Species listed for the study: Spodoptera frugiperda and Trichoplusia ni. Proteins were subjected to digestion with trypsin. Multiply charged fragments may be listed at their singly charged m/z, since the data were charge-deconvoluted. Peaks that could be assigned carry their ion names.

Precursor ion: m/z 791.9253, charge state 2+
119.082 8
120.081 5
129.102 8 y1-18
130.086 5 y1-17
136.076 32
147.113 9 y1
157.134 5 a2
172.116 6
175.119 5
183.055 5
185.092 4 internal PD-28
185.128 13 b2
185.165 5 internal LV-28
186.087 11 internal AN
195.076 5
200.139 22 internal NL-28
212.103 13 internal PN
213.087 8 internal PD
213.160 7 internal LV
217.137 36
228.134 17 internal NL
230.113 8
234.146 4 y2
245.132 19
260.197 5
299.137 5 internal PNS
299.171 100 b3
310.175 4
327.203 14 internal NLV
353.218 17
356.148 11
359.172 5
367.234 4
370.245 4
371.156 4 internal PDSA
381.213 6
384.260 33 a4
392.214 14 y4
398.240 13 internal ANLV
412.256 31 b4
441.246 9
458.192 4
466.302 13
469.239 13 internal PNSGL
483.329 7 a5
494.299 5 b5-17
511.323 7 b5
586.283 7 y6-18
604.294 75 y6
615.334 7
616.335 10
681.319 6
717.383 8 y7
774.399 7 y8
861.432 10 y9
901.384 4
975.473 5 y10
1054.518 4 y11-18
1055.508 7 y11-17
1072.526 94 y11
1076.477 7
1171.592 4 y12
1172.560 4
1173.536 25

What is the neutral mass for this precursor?
Result 1581.836 Da; calc: (m/z − 1.00728) × 2.

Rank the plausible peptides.
LANLVPNSGLPDSASK (99%)

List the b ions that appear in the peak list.
b2, b3, b4 and b5.

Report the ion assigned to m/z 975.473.
The peak at m/z 975.473 is the ion y10, which here means the last 10 residues (NSGLPDSASK), charge 1+.

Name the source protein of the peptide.
Upstream stimulatory factor 2 isoform X1 (LOC118267669, A0A9R0D2P8, Spodoptera frugiperda), residues 155 to 170; it is shared, with other genes numbering 2.

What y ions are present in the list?
y1, y2, y4, y6, y7, y8, y9, y10, y11 and y12.